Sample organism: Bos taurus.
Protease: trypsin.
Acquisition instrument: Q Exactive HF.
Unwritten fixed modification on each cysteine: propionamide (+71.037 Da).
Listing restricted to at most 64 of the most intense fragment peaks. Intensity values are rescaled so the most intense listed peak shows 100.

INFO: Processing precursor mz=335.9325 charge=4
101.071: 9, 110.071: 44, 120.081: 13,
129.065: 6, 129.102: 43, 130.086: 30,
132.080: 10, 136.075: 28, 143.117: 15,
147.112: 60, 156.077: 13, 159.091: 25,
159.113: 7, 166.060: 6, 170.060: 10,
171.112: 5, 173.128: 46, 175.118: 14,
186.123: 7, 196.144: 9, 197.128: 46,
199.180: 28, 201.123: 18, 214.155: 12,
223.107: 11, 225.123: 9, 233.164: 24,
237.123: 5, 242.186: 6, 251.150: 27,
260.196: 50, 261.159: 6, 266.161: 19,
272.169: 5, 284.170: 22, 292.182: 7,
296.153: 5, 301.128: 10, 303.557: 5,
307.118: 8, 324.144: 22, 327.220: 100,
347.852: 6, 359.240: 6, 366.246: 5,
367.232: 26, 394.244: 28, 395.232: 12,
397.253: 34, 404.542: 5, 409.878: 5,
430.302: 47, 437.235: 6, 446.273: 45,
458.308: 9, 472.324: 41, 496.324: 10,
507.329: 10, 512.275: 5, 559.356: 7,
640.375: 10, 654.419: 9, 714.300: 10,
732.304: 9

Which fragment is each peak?
ion	m/z
Imm-H	110.07
y1-H2O	129.10
y1-NH3	130.09
Imm-Y	136.08
y1	147.11
Imm-W	159.09
y2-H2O	266.16
y2	284.17
y5(2+)	292.18
y9(3+)	347.85
y3	397.25
y10(3+)	409.88
y4	496.32
y9-H2O(2+)	512.28
y6	640.38

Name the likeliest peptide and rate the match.
IWHYTGSVLHK 0.99

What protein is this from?
Eukaryotic translation initiation factor 2A (EIF2A, A0AAA9SB04), residues 389 to 399.

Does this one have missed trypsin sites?
No, none.